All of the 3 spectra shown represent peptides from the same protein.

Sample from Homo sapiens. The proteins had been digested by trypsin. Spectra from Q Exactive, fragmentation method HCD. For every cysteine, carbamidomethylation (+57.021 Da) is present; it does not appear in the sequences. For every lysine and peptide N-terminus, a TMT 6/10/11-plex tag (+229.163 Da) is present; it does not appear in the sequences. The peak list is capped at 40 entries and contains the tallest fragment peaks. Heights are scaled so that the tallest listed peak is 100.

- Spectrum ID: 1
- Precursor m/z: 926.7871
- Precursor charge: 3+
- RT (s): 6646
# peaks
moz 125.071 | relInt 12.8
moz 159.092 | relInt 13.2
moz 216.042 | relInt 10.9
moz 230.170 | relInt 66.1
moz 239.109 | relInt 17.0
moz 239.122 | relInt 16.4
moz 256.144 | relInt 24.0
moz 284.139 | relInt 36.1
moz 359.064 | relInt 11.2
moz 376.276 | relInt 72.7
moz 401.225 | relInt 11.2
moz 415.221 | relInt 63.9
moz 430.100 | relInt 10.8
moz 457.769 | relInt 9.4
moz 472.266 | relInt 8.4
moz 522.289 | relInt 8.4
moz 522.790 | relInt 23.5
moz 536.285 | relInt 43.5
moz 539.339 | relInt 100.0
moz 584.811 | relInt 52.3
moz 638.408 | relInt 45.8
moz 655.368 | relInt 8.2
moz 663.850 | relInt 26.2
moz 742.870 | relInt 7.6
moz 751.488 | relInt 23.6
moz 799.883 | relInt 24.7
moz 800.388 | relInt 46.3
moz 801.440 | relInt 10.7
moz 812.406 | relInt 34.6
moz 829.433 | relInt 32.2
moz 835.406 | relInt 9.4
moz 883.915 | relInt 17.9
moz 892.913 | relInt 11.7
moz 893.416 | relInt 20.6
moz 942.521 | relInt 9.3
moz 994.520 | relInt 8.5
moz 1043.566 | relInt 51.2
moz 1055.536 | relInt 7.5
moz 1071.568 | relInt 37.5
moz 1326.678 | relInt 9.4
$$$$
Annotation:
  376.28 y1
  539.34 y2
  638.41 y3
  751.49 y4
  994.52 y5
  829.43 b6
  415.22 b6^2
  942.52 b7
  1071.57 b8
  536.29 b8^2
  584.81 b9^2
  799.88 b12^2
  835.41 b13^2
  892.91 b14^2
  812.41 b6-NH3
  883.92 b14-H2O^2
  801.44 a6
  1043.57 a8
  256.14 int. PW-CO
  284.14 int. PW
  359.06 int. DY[Phospho]
  430.10 int. ADY[Phospho]
  159.09 Imm-W
  216.04 Imm-Y(ph)
  230.17 tag ion
  800.39 b12^2 13C
  893.42 b14^2 13C
Candidate: GREGAEIEPWEDADY[Phospho]LVYK
Certainty: 99%

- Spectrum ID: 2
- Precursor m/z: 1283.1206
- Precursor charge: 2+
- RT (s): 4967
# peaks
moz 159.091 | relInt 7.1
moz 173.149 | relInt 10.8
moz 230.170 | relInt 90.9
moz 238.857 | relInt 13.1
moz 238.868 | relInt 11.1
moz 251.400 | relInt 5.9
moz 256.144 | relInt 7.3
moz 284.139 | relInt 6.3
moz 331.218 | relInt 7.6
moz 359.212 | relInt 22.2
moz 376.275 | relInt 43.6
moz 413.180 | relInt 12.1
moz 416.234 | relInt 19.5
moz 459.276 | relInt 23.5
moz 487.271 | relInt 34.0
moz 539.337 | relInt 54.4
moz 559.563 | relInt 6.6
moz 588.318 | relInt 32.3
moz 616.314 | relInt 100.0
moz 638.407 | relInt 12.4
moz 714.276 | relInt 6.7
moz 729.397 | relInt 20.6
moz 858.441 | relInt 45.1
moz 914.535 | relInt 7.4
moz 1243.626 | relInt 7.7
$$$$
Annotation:
  376.28 y1
  539.34 y2
  638.41 y3
  359.21 b1
  416.23 b2
  487.27 b3
  616.31 b4
  729.40 b5
  858.44 b6
  331.22 a1
  459.28 a3
  588.32 a4
  256.14 int. PW-CO
  284.14 int. PW
  413.18 int. EPW
  714.28 int. PWEDAD
  159.09 Imm-W
  230.17 tag ion
Candidate: EGAEIEPWEDADY[Phospho]LVYK
Certainty: 99%

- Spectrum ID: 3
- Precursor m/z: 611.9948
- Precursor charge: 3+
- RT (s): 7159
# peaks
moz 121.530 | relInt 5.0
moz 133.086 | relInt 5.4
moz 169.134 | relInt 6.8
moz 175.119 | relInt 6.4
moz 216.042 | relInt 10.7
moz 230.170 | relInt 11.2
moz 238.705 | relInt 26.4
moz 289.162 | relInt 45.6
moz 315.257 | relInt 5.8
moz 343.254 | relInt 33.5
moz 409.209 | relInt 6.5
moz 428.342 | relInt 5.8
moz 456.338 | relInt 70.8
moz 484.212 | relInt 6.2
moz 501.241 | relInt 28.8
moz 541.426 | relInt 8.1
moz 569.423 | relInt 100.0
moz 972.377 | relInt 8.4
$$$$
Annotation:
  175.12 y1
  289.16 y2
  501.24 y4
  972.38 y7
  343.25 b1
  456.34 b2
  569.42 b3
  484.21 y4-NH3
  315.26 a1
  428.34 a2
  541.43 a3
  409.21 int. PPVD
  216.04 Imm-Y(ph)
  230.17 tag ion
Candidate: LIIPPVDY[Phospho]LPDNR
Certainty: 99%

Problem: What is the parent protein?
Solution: USP6 N-terminal-like protein (USP6NL, Q92738).

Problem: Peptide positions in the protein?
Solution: GREGAEIEPWEDADYLVYK (25-43), EGAEIEPWEDADYLVYK (27-43), LIIPPVDYLPDNR (722-734).

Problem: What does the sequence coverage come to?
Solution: The covered part amounts to 32 of 828 residues (4%).